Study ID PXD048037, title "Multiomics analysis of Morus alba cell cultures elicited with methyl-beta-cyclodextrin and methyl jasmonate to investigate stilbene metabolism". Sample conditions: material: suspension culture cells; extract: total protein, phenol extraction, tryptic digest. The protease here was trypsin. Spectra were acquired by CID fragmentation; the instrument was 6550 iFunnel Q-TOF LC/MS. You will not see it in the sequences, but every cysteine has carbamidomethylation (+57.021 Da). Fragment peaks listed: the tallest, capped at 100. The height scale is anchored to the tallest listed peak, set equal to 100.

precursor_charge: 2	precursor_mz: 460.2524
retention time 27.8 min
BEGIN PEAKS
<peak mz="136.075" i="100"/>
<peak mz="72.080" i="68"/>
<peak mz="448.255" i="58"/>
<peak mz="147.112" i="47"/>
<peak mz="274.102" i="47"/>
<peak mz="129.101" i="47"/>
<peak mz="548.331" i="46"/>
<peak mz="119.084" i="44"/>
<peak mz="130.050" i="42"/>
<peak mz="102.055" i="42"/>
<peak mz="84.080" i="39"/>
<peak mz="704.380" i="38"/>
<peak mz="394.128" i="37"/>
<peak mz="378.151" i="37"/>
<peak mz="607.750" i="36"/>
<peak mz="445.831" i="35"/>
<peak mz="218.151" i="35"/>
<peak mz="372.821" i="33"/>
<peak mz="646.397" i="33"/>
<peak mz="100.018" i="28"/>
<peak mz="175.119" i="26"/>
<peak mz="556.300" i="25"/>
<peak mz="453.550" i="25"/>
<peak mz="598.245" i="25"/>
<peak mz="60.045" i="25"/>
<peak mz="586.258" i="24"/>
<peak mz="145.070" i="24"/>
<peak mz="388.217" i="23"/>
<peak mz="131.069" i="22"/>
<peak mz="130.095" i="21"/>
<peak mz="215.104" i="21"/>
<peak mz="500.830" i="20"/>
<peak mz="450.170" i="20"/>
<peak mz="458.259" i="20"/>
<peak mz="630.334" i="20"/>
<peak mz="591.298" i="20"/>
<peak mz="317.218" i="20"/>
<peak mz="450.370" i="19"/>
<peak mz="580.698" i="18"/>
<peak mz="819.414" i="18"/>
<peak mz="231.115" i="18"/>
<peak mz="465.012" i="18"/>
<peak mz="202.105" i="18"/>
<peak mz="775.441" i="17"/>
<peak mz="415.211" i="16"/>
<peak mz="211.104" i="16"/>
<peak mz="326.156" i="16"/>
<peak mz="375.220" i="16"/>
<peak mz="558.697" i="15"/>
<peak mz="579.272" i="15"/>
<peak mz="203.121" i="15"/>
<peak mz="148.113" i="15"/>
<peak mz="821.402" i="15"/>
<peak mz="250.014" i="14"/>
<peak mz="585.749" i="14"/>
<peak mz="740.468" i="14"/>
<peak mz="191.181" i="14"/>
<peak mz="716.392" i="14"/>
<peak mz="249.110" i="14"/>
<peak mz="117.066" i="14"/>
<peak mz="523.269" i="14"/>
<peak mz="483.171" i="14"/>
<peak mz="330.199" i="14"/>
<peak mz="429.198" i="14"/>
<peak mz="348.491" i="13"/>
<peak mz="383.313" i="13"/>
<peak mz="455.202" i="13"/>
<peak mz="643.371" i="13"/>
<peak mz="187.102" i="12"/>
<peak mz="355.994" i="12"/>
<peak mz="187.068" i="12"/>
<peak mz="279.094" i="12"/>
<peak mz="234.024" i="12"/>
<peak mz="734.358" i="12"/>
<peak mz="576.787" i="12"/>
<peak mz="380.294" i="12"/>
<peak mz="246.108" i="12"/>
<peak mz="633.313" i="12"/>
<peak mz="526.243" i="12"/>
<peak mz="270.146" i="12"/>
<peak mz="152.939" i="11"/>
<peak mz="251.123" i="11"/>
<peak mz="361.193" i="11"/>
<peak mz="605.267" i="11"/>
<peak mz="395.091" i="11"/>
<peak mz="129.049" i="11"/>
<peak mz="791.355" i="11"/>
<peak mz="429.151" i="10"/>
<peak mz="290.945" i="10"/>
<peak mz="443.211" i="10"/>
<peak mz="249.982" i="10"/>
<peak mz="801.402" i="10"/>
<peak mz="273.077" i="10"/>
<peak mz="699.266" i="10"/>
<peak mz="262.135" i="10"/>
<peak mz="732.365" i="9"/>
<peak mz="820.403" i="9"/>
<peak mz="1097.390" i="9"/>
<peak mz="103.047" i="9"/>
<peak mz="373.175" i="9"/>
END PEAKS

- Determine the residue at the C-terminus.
  K = lysine.

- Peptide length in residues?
  9 residues in total.

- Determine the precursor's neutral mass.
  The neutral mass is 918.490 Da, from (m/z − 1.00728) × 2.

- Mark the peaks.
  147.11 is y1 +K; 218.15 is y2 +A; 317.22 is y3 +V; 448.26 is y4 +M; 646.40 is y6 +VV; 775.44 is y7 +E; 388.22 is y7(2+); 274.10 is b3 +SGE; 373.18 is b4 +V; 129.10 is y1-H2O; 60.05 is a1; 117.07 is a2; 246.11 is a3; 72.08 is immonium V; 84.08 is immonium K-NH3; 102.06 is immonium E

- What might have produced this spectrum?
  SGEVVMVAK
Assignment confidence: 0.99
Other contenders: none found

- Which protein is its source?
  Pre-mRNA-splicing factor ISY1-like protein (L484_022747, W9SMM7, Morus notabilis), residues 212 to 220.

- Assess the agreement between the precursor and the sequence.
  The theoretical value, m/z 460.2495, yields a relative error of +6.3 ppm.

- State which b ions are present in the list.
  b3 and b4.